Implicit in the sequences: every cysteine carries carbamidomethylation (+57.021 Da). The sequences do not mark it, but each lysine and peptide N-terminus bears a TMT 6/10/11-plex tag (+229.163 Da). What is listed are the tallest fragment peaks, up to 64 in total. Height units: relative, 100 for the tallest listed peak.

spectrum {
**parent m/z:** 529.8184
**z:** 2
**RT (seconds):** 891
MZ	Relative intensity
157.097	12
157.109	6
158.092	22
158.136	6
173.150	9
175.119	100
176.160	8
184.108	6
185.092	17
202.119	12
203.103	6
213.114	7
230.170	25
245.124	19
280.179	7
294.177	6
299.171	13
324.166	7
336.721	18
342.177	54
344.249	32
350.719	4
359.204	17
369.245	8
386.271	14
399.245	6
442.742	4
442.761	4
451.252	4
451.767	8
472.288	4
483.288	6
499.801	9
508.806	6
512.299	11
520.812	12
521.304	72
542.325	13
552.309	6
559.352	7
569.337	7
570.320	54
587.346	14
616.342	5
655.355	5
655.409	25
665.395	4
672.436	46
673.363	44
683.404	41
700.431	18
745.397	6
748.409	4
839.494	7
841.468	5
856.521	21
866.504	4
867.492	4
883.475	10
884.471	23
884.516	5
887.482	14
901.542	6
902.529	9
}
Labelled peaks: {"y1": 175.119, "y3": 359.204, "y4": 472.288, "y6": 616.342, "y7": 673.363, "b1": 386.271, "b4": 587.346, "b4(2+)": 294.177, "b5": 700.431, "b5(2+)": 350.719, "b6(2+)": 399.245, "b7": 884.516, "b7(2+)": 442.761, "y1-H2O": 157.109, "y1-NH3": 158.092, "y2-NH3": 245.124, "y3-NH3": 342.177, "y7-H2O": 655.355, "b3-NH3": 483.288, "b4-H2O": 569.337, "b4-NH3": 570.320, "b5-NH3": 683.404, "b7-H2O": 866.504, "b7-NH3": 867.492, "a4": 559.352, "a5": 672.436, "a7": 856.521, "parent-H2O(2+)": 520.812, "parent-NH3(2+)": 521.304, "PS-CO internal": 157.097, "PS internal": 185.092, "tag ion": 230.170}
First choice: RGGSLPSR
Estimated probability: 0.99
Chemical formula: C41[13C]4H80N15[15N]O13; Mass error: +2.6 ppm; Bonds covered: 6 of 7; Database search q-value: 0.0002; Protein: Basement membrane-specific heparan sulfate proteoglycan core protein (Hspg2, E9PZ16); Location: 2568-2575

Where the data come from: Organism: Mus musculus. The sample was digested using trypsin. MS instrument: Q Exactive HF | fragmentation: HCD.